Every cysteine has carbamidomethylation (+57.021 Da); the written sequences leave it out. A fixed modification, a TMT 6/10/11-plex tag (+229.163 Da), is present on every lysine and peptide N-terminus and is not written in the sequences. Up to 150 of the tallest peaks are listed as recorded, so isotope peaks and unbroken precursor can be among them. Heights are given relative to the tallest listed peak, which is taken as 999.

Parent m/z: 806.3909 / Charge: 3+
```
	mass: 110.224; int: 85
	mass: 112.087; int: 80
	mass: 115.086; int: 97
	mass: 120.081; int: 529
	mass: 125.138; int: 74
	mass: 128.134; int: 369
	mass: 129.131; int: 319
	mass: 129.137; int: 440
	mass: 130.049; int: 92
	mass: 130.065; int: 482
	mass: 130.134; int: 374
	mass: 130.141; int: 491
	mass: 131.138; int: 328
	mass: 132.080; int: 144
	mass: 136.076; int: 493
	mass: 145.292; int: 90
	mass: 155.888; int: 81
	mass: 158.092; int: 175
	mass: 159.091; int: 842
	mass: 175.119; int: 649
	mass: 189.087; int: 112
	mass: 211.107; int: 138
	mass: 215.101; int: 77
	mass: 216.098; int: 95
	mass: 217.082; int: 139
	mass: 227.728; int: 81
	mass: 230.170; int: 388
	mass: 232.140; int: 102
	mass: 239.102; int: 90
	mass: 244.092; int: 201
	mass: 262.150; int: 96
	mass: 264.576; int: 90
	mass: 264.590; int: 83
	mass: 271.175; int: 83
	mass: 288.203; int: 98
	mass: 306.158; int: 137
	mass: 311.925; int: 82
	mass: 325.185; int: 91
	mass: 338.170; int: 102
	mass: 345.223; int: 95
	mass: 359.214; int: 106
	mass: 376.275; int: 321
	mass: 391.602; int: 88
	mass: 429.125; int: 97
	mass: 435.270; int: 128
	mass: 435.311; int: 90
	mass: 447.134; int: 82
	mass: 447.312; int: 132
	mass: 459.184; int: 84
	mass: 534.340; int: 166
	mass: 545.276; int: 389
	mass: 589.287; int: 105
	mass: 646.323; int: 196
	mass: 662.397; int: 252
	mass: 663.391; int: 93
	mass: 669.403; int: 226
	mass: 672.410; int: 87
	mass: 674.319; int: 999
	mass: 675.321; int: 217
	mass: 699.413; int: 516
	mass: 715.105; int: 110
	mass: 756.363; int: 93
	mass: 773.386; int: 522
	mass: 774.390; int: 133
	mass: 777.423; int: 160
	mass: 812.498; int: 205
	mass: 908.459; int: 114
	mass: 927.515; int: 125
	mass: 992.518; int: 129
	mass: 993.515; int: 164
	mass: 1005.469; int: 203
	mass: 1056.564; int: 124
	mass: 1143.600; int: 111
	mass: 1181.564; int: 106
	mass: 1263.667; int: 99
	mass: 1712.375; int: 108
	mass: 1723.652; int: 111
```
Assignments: 175.119 y(1) +R; 288.203 y(2) +L; 435.270 y(3) +F; 534.340 y(4) +V; 662.397 y(5) +Q; 777.423 y(6) +D; 992.518 y(8) +SQ; 359.214 b(1) +E; 545.276 b(3) +GE; 674.319 b(4) +E; 773.386 b(5) +V; 158.092 y(1)-NH3; 271.175 y(2)-NH3; 1005.469 b(7)-H2O; 646.323 a(4); 189.087 internal-SE-CO; 216.098 internal-SQ; 217.082 internal-SE; 244.092 internal-QD; 459.184 internal-SQDQ; 112.087 imm. R-NH3; 120.081 imm. F; 136.076 imm. Y; 159.091 imm. W; 230.170 tag ion; 128.134 tag reporter; 129.131 tag reporter; 129.137 tag reporter; 130.134 tag reporter; 130.141 tag reporter; 131.138 tag reporter; 675.321 b(4) iso1; 774.390 b(5) iso1
Best match: EGEEVYSWSESQDQVFLR (confidence 99%)
Mods: only the fixed ones
Error: +5.1 ppm
Bond coverage: 11 of 17
Observed mass: 2416.151 Da
Order taken from the database: G2-E3, Y6-E10, S11-Q12

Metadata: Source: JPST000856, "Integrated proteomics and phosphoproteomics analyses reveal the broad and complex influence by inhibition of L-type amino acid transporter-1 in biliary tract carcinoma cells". Sample from Homo sapiens. Recorded for this sample: strain: KKU-100; material: biliary tract cancer cells; extract: whole proteome. For digestion, trypsin was used. Spectra from Q Exactive.